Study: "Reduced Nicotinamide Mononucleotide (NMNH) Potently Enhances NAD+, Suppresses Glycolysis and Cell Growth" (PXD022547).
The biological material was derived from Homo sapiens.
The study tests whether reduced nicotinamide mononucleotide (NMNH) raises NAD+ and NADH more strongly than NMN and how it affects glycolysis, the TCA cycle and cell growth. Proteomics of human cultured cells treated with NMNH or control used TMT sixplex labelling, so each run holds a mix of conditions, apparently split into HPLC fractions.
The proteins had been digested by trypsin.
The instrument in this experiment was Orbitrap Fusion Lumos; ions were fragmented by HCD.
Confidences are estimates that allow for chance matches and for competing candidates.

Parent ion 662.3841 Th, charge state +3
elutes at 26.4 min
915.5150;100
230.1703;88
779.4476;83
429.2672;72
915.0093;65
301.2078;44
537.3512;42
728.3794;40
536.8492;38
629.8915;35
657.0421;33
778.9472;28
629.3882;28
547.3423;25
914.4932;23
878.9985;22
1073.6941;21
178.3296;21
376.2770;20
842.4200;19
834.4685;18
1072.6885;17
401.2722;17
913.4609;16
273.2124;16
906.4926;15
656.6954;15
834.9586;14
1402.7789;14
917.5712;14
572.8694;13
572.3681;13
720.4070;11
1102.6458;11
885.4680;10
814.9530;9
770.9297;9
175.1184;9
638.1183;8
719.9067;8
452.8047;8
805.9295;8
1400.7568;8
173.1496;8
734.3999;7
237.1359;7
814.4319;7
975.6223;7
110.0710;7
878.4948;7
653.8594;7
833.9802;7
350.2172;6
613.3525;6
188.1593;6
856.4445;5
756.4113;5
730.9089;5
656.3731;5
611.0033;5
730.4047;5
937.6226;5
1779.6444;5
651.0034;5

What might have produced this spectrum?
(tmt)-AQPSDNAPAK(tmt)GNK(tmt)
Estimated probability: 0.99
Not ruled out: none found

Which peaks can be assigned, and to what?
230.1703 intact tag
273.2124 a1
301.2078 b1
376.2770 y1
401.2722 a2
429.2672 b2
452.8047 y4++
536.8492 y6++
537.3512 y6++ isotope
547.3423 y3
572.3681 y7++
572.8694 y7++ isotope
613.3525 b4
629.3882 y8++
629.8915 y8++ isotope
719.9067 b10++
720.4070 b10++ isotope
728.3794 b5
778.9472 y11++
814.4319 a6
834.4685 y12-NH3++
842.4200 b6
885.4680 a7
913.4609 b7
1072.6885 y6
1073.6941 y6 isotope

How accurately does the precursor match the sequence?
With a calculated m/z of 662.3843, the error comes to -0.3 ppm.